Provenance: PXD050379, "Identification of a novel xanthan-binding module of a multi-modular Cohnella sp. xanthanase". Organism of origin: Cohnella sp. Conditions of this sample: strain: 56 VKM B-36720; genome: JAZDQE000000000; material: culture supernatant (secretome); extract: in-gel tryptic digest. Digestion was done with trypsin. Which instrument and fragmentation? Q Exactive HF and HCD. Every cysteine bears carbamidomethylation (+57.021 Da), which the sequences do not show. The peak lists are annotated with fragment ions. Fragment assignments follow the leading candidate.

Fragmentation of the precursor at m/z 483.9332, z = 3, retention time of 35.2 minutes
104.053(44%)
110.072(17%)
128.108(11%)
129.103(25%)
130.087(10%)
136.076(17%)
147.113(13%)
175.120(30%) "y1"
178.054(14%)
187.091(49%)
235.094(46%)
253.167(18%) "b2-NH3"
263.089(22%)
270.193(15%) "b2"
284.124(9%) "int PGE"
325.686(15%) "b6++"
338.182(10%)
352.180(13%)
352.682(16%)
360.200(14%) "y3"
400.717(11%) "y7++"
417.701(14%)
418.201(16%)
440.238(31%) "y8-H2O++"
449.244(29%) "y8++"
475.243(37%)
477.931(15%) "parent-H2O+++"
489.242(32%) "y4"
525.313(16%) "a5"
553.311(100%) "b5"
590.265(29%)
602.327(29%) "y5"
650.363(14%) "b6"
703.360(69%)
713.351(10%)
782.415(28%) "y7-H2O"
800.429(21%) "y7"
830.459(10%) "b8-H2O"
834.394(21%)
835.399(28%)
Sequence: LRPGEPPTLENAR
Match confidence: 99%
Other candidates: none
Precursor error: +2.9 ppm
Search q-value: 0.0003
Measured neutral mass: 1448.778 Da
Residues whose order the peaks leave open: L1-R2, P3-E5, P7-T8, N11-A12